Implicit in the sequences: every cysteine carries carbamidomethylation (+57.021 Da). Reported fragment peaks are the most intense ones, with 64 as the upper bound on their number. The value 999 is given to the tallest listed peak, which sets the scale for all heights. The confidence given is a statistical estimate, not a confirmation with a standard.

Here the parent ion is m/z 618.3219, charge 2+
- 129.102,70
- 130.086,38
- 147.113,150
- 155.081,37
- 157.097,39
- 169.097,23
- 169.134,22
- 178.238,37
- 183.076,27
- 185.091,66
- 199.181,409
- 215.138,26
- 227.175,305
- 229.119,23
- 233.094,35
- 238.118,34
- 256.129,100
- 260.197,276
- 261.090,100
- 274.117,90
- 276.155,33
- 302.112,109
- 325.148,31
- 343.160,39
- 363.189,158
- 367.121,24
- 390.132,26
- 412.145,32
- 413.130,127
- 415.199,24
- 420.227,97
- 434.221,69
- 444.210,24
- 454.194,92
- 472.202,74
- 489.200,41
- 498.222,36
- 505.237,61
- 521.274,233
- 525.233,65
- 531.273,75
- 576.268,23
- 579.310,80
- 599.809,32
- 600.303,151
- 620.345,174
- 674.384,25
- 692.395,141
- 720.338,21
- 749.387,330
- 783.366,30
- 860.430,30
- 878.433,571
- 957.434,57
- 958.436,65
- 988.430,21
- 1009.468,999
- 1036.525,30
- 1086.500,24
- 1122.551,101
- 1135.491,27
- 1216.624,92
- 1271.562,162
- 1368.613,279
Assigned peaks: 147.113 -> y1 | 260.197 -> y2 | 420.227 -> y3 | 521.274 -> y4 | 620.345 -> y5 | 749.387 -> y6 | 878.433 -> y7 | 1009.468 -> y8 | 505.237 -> y8++ | 1122.551 -> y9 | 227.175 -> b2 | 129.102 -> y1-H2O | 130.086 -> y1-NH3 | 958.436 -> b8-H2O | 199.181 -> a2 | 229.119 -> int. EV | 233.094 -> int. ME-CO | 261.090 -> int. ME | 390.132 -> int. MEE | 489.200 -> int. MEEV
Possible identities:
- LLMEEVTCLK (confident)
Mods: only the fixed ones
Intensity explained: 60%
Bonds covered: 9 of 9
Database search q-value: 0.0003
Stretches of unproven order: none

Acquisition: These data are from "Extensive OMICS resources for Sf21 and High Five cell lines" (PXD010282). Species in the dataset: Spodoptera frugiperda and Trichoplusia ni. The sample: strain: High Five; material: cells; extract: tryptic peptides, high pH reversed-phase prefractionated; method: MaxQuant Andromeda peak list, HCD FTMS. Digestion protease: trypsin. Fragments with a clear isotope pattern were recalculated as singly charged ions.